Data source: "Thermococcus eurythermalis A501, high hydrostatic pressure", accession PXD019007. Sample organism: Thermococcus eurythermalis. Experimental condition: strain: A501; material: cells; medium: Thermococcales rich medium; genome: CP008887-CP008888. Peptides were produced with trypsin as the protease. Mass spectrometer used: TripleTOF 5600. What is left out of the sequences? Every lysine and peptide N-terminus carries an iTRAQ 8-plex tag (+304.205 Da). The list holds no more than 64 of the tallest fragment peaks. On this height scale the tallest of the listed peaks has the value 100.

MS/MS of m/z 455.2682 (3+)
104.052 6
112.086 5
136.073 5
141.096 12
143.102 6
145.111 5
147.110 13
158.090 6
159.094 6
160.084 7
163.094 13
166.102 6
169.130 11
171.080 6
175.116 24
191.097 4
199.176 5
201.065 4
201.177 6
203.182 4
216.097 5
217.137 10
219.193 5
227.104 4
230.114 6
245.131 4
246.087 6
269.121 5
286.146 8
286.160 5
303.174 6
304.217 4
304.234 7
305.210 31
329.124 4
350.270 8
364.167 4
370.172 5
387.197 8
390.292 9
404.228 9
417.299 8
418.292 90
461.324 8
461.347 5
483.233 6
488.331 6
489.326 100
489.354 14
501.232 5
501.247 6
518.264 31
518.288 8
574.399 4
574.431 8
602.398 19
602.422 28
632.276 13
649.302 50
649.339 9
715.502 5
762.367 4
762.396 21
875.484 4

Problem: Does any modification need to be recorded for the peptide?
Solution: No.

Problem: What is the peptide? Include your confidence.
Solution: LALLMNTQR (confidence 99%)

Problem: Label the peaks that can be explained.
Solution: 489.33 b2, 418.29 b1, 649.30 y5, 518.26 y4, 305.21 cleaved tag, 602.42 b3, 175.12 y1, 762.40 y6, 632.28 y5-NH3, 217.14 int(LM-CO), 404.23 y3, 390.29 a1, 286.15 y2-NH3, 574.43 a3, 387.20 y3-NH3, 158.09 y1-NH3, 104.05 M immonium, 246.09 int(MN), 303.17 y2, 501.25 y4-NH3, 461.35 a2, 715.50 b4, 112.09 R-NH3 immonium, 216.10 int(NT), 245.13 int(LM), 875.48 y7

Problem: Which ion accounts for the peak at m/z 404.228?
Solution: The identity of the m/z 404.228 peak is y3: the last 3 residues (TQR), charge 1+.

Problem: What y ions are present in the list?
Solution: y1, y2, y3, y4, y5, y6 and y7.

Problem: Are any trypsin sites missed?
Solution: Zero.